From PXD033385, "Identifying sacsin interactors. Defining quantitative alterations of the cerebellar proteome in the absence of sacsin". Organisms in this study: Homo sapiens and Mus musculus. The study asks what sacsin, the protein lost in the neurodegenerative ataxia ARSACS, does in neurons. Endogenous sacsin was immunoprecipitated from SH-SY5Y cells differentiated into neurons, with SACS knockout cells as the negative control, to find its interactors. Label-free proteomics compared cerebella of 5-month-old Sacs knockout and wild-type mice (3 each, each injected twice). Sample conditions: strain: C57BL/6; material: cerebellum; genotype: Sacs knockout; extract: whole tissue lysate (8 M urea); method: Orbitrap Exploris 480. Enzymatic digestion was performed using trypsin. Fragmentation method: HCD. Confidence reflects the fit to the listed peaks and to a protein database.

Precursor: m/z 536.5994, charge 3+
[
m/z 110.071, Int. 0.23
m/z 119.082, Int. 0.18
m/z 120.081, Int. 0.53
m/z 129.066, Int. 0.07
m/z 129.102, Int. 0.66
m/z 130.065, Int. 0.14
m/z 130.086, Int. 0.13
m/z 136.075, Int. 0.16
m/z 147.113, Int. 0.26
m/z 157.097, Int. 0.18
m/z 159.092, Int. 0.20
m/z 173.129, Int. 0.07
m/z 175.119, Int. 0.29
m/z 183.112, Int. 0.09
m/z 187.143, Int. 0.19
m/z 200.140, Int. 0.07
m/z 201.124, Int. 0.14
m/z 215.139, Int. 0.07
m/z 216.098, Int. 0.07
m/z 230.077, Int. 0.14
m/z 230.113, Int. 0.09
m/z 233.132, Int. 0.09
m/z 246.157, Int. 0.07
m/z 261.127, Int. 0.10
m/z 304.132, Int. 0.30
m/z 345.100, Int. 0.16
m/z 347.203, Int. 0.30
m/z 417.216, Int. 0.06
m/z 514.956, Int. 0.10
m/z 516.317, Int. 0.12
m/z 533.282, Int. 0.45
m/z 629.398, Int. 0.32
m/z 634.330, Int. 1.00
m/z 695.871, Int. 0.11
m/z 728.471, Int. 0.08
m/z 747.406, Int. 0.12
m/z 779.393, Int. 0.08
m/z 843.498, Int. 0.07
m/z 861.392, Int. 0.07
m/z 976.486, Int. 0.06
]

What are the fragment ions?
* 175.119 = y1
* 246.157 = y2
* 347.203 = y3
* 533.282 = y4
* 634.330 = y5
* 976.486 = y8
* 157.097 = b2
* 304.132 = b3
* 417.216 = b4
* 129.102 = a2
* 173.129 = internal LS-CO
* 183.112 = internal LS-H2O
* 187.143 = internal IT-CO
* 201.124 = internal LS
* 215.139 = internal IT
* 216.098 = internal SQ
* 230.077 = internal DN
* 233.132 = internal M(+15.99)L-CO
* 261.127 = internal M(+15.99)L
* 159.092 = W immonium

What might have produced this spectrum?
GVM(+15.99)LSQDNITWTAR, probability 99%